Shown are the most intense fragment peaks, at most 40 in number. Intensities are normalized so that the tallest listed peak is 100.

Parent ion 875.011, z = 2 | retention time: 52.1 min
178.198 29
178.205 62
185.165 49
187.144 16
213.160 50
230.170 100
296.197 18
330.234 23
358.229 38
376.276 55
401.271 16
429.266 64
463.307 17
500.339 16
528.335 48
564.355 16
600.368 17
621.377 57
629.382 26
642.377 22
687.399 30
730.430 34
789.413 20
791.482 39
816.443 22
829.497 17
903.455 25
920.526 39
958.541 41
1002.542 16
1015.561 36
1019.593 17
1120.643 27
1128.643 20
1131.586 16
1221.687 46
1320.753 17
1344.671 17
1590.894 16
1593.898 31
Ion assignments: 376.28 y1 | 564.36 y3 | 621.38 y4 | 791.48 y6 | 920.53 y7 | 1019.59 y8 | 1120.64 y9 | 1221.69 y10 | 1320.75 y11 | 358.23 b2 | 429.27 b3 | 528.34 b4 | 629.38 b5 | 730.43 b6 | 829.50 b7 | 958.54 b8 | 1015.56 b9 | 1128.64 b10 | 687.40 y12-H2O²⁺ | 330.23 a2 | 401.27 a3 | 500.34 a4 | 230.17 cleaved tag
Peptide matches: {"(tmt)-GAAVTTVEGIGSTK(tmt)": "very strong"}
Share of listed intensity explained: 65%; Backbone bonds with an ion: 11 of 13; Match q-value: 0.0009; Peptide ends: one end was not made by the enzyme; Residues whose order the peaks leave open: G1-A2, S12-T13

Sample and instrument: Species sampled: Mus musculus. Recorded for this sample: run type: fraction series; material: liver; genotype: Hlcs floxed; time: 24 h fasted; tmt mix: eGFP-injected control and iCre-injected Hlcs liver knockout; fraction: 3. The protease here was trypsin. Setup: Orbitrap Fusion Lumos, HCD.